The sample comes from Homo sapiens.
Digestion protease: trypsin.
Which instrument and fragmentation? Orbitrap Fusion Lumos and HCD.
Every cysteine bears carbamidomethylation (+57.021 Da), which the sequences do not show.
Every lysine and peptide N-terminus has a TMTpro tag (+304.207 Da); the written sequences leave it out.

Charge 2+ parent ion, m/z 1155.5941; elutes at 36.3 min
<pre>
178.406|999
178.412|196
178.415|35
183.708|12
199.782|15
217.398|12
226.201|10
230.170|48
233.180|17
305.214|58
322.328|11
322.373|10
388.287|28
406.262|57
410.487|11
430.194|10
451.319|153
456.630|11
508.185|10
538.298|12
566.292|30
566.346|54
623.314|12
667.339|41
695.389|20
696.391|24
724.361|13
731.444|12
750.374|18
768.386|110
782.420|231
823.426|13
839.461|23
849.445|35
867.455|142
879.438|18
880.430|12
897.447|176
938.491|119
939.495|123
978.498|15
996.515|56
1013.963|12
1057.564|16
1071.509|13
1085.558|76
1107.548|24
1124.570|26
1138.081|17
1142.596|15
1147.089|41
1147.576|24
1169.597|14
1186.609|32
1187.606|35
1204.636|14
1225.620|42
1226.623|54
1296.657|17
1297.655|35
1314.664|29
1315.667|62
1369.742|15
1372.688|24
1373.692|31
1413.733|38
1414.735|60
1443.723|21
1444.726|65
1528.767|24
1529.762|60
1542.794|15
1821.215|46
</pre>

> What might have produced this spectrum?
  TCTTVAFTQVN(deam)SEDK, almost certain

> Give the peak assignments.
305.214 (intact tag) | 406.262 (b1) | 430.194 (QVN(deam)S internal) | 451.319 (y1) | 538.298 (a2) | 566.292 (b2) | 566.346 (y2) | 667.339 (b3) | 695.389 (y3) | 750.374 (b4-H2O) | 768.386 (b4) | 782.420 (y4) | 839.461 (a5) | 849.445 (b5-H2O) | 867.455 (b5) | 879.438 (y5-H2O) | 897.447 (y5) | 938.491 (b6) | 939.495 (b6 M+1) | 978.498 (y6-H2O) | 996.515 (y6) | 1057.564 (a7) | 1085.558 (b7) | 1107.548 (y7-NH3) | 1124.570 (y7) | 1186.609 (b8) | 1187.606 (b8 M+1) | 1225.620 (y8) | 1226.623 (y8 M+1) | 1296.657 (b9-H2O) | 1314.664 (b9) | 1372.688 (y9) | 1373.692 (y9 M+1) | 1413.733 (b10) | 1414.735 (b10 M+1) | 1443.723 (y10) | 1528.767 (b11) | 1542.794 (y11)

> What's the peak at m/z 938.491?
That peak, m/z 938.491, is b6: the first 6 residues (TCTTVA), charge 1+.

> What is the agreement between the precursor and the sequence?
Calculation gives m/z 1155.5926, hence an error of +1.3 ppm.

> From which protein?
Large ribosomal subunit protein eL8 (RPL7A, P62424), residues 198 to 212.